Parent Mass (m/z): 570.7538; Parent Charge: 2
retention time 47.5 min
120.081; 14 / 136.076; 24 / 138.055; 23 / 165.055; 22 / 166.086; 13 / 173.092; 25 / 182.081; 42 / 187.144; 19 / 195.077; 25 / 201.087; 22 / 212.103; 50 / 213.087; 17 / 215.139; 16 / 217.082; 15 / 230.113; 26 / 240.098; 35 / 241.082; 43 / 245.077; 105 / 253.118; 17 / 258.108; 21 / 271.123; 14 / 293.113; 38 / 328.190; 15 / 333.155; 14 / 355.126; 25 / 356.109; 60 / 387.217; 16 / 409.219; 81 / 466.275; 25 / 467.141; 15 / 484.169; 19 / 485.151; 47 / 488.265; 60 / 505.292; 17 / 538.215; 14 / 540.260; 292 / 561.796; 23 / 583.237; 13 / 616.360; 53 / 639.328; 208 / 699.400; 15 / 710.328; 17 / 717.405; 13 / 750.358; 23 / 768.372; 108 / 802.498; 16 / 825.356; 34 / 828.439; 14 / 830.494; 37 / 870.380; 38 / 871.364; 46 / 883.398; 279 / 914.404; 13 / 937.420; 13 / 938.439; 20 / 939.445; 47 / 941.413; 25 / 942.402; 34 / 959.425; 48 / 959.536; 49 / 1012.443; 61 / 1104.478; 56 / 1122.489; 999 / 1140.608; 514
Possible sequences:
  QEDEVMRAY	0.99
Modified residues: none
Chemical formula: C47H73N13O18S
Calculated mass: 1139.4917 Da
Precursor mass error: +1.2 ppm
Explained intensity: 39%
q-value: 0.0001
Protein's organism: Homo sapiens
Stretches of unproven order: none
Ion assignments:
y1: 182.081
y2: 253.118
y3: 409.219
y4: 540.260
y5: 639.328
y6: 768.372
y7: 883.398
y8: 1012.443
b2: 258.108
b8: 959.425
y6-H2O: 750.358
b2-H2O: 240.098
b2-NH3: 241.082
b3-H2O: 355.126
b3-NH3: 356.109
b4-H2O: 484.169
b4-NH3: 485.151
b5-H2O: 583.237
b7-H2O: 870.380
b7-NH3: 871.364
b8-H2O: 941.413
b8-NH3: 942.402
a2: 230.113
internal-VMR: 387.217
immonium Y: 136.076

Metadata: Sample species: Homo sapiens. Conditions of this sample: material: primary tumor tissue (sigmoid colon); clinical group: colon adenocarcinoma; extract: HLA class I peptides (W6/32 immunoprecipitation). The peptides went into the measurement without being digested by a protease. Mass spectrometer: Orbitrap Ascend.